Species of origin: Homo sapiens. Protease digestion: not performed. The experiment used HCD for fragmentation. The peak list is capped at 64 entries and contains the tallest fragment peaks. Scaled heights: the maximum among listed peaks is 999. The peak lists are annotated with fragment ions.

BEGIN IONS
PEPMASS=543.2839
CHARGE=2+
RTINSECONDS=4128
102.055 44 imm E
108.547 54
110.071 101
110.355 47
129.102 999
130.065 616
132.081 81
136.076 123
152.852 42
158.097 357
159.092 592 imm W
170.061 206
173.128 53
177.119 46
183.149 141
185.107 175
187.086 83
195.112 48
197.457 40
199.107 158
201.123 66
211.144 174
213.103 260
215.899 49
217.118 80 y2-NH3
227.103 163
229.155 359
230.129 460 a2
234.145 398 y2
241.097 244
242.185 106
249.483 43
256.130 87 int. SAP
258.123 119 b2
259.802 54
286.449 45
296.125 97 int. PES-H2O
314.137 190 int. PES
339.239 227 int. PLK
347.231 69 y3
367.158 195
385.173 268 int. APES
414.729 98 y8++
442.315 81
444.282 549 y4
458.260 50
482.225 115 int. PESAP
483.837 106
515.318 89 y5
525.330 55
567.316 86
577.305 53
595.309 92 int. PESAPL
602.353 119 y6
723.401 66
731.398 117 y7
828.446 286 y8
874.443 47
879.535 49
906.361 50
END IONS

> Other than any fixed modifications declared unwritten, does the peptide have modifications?
No modification to report.

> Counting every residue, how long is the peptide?
Residue count: 10.

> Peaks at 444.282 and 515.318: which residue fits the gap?
The spacing comes out at 71.036. That corresponds to alanine (A), residue mass 71.037.

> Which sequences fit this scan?
WAPESAPLKS
Certainty: 99%
Also possible: nothing close

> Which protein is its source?
Cofilin-1 (CFL1, P23528), residues 104 to 113; the same sequence is also encoded elsewhere (other genes: 1).

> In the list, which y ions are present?
y2, y3, y4, y5, y6, y7 and y8.

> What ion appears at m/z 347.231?
The ion y3 accounts for m/z 347.231: the last 3 residues (LKS), charge 1+.